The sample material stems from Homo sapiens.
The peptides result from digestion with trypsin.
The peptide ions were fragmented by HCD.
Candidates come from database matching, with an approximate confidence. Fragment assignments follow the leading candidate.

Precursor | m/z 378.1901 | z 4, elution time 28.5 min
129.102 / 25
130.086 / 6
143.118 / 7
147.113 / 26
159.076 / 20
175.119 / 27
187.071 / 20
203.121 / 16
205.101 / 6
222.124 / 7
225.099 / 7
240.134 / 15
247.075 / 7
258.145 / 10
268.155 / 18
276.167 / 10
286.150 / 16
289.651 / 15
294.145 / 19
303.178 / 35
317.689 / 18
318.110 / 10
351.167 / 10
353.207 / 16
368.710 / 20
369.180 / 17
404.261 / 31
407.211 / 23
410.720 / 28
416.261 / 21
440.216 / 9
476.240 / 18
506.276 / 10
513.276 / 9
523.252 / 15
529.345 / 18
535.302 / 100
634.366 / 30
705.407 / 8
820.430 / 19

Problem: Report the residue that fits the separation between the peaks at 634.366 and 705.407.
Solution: With a residue mass of 71.037, alanine (A) matches the gap of 71.041.

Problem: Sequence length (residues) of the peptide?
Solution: Its length is 13 residues.

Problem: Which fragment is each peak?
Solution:
- 147.11: y1
- 404.26: y3
- 535.30: y4
- 268.16: y4++
- 634.37: y5
- 317.69: y5++
- 705.41: y6
- 353.21: y6++
- 820.43: y7
- 410.72: y7++
- 476.24: y8++
- 258.15: b2
- 129.10: y1-H2O
- 130.09: y1-NH3
- 240.13: b2-H2O
- 369.18: b3-H2O
- 440.22: b4-H2O
- 159.08: internal DA-CO
- 187.07: internal DA
- 247.08: internal MD
- 318.11: internal MDA

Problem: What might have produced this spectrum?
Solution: EKEATMDAVMTRK (firm, 99%)

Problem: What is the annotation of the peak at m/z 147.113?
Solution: The ion y1 gives the peak at m/z 147.113; it corresponds to the last residue (K), charge 1+.

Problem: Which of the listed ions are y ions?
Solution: y1, y3, y4, y5, y6, y7 and y8.

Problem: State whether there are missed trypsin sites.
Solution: 2 in total, after K2 and R12.

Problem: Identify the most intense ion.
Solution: m/z 535.302 = y4; the last 4 residues (MTRK), charge 1+.